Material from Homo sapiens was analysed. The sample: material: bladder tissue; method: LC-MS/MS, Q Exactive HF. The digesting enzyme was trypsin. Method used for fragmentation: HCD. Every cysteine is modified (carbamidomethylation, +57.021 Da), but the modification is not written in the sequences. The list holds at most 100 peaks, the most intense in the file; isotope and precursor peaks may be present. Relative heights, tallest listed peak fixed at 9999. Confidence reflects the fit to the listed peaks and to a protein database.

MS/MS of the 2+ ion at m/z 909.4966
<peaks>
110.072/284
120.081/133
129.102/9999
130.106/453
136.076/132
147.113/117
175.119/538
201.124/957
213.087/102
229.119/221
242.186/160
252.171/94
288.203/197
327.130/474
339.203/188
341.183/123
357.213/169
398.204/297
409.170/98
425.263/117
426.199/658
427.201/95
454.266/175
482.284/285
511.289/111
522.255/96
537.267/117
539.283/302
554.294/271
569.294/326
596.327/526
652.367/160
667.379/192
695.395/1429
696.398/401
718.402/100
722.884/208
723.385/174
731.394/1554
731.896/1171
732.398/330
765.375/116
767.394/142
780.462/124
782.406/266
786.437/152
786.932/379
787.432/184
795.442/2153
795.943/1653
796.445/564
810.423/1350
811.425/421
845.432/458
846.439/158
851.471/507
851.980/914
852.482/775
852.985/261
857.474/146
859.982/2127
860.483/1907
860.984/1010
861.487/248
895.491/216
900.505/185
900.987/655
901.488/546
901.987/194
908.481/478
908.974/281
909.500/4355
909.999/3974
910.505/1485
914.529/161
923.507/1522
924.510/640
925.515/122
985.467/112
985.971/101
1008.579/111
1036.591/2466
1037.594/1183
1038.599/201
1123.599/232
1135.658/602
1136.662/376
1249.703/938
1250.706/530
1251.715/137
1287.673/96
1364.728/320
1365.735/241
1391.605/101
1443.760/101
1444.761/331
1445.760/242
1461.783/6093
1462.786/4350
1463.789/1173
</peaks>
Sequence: DIKPDNVLLDVNGHIR (confidence 99%)
PTMs: none
Chemical formula: C79H132N24O25
Mass error: -0.5 ppm
Intensity explained: 72%
Backbone bonds with an ion: 15 of 15
Protein: Serine/threonine-protein kinase MRCK beta (CDC42BPB, Q9Y5S2)
Residues: 200-215
Taxon: Homo sapiens
Observed mass: 1816.979 Da
Residues the ladder does not order: none
Peaks accounted for: immonium H 110.072 | y1 175.119 | a2 201.124 | int(PD) 213.087 | b2 229.119 | int(IK) 242.186 | y2 288.203 | int(PDN) 327.130 | b3-H2O 339.203 | int(KPD) 341.183 | b3 357.213 | y3 425.263 | int(PDNV) 426.199 | int(PDNV) 13C 427.201 | b4 454.266 | y4 482.284 | int(PDNVL) 539.283 | b5 569.294 | y5 596.327 | int(PDNVLL) 652.367 | y6 695.395 | y6 13C 696.398 | y13-NH3^2 722.884 | y13-NH3^2 13C 723.385 | y13^2 731.394 | y13^2 13C 731.896 | y13^2 13C2 732.398 | b7-NH3 765.375 | b7 782.406 | y14-H2O^2 786.437 | y14-NH3^2 786.932 | y14-NH3^2 13C 787.432 | y14^2 795.442 | y14^2 13C 795.943 | y14^2 13C2 796.445 | y7 810.423 | y7 13C 811.425 | y15^2 851.980 | y15^2 13C 852.482 | y15^2 13C2 852.985 | b8 895.491 | parent-NH3^2 900.987 | parent-NH3^2 13C 901.488 | parent-NH3^2 13C2 901.987 | parent^2 909.500 | parent^2 13C 909.999 | parent^2 13C2 910.505 | y8 923.507 | y8 13C 924.510 | y8 13C2 925.515 | b9 1008.579 | y9 1036.591 | y9 13C 1037.594 | y9 13C2 1038.599 | b10 1123.599 | y10 1135.658 | y10 13C 1136.662 | y11 1249.703 | y11 13C 1250.706 | y11 13C2 1251.715 | y12 1364.728 | y12 13C 1365.735 | y13-H2O 1443.760 | y13-NH3 1444.761 | y13-NH3 13C 1445.760 | y13 1461.783 | y13 13C 1462.786 | y13 13C2 1463.789